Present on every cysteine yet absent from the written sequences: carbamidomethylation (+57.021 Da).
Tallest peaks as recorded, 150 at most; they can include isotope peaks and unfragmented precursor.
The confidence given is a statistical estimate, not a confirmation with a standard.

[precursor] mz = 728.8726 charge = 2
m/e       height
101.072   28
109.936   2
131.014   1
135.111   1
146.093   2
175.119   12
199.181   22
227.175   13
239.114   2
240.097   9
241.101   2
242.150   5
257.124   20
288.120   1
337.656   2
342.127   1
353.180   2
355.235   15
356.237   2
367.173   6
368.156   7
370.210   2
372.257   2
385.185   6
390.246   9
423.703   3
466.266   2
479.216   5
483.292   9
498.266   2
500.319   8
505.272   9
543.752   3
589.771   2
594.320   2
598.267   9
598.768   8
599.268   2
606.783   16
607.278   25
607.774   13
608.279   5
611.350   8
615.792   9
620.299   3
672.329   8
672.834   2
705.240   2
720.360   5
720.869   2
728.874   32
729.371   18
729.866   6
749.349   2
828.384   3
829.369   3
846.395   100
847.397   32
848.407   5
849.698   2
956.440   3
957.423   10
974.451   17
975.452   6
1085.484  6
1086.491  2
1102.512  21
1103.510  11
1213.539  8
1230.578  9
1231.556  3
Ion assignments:
| m/z | ion |
|---|---|
| 175.119 | y1 |
| 390.246 | y3 |
| 505.272 | y4 |
| 620.299 | y5 |
| 749.349 | y6 |
| 846.395 | y7 |
| 423.703 | y7²⁺ |
| 974.451 | y8 |
| 1102.512 | y9 |
| 1230.578 | y10 |
| 615.792 | y10²⁺ |
| 672.329 | y11²⁺ |
| 227.175 | b2 |
| 355.235 | b3 |
| 483.292 | b4 |
| 611.350 | b5 |
| 828.384 | y7-H2O |
| 829.369 | y7-NH3 |
| 956.440 | y8-H2O |
| 957.423 | y8-NH3 |
| 479.216 | y8-NH3²⁺ |
| 1085.484 | y9-NH3 |
| 1213.539 | y10-NH3 |
| 606.783 | y10-H2O²⁺ |
| 607.278 | y10-NH3²⁺ |
| 466.266 | b4-NH3 |
| 594.320 | b5-NH3 |
| 199.181 | a2 |
| 720.360 | precursor-NH3²⁺ |
| 728.874 | precursor²⁺ |
| 242.150 | int. LQ |
| 257.124 | int. QQ |
| 342.127 | int. PED |
| 370.210 | int. LQQ |
| 385.185 | int. QQQ |
| 498.266 | int. LQQQ |
| 101.072 | Q immonium |
| 356.237 | b3+i |
| 672.834 | y11²⁺+i |
| 729.371 | precursor²⁺+i |
| 729.866 | precursor²⁺+2i |
| 847.397 | y7+i |
| 848.407 | y7+2i |
| 975.452 | y8+i |
| 1086.491 | y9-NH3+i |
| 1103.510 | y9+i |
Assignment: LLQQQPEDDSKR
Match confidence: 99%
Modifications: none
Elemental formula: C60H101N19O23
Bond coverage: 10 of 11
Taxon: Homo sapiens
Measured neutral mass: 1455.731 Da
Stretches of unproven order: S10-K11

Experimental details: Species sampled: Homo sapiens. Conditions of this sample: run type: fraction series; strain: Hep3B; material: cells; health: hepatocellular carcinoma; method: Q Exactive, data-dependent LC-MS/MS; fraction: fraction 21. The spectra were recorded with HCD fragmentation.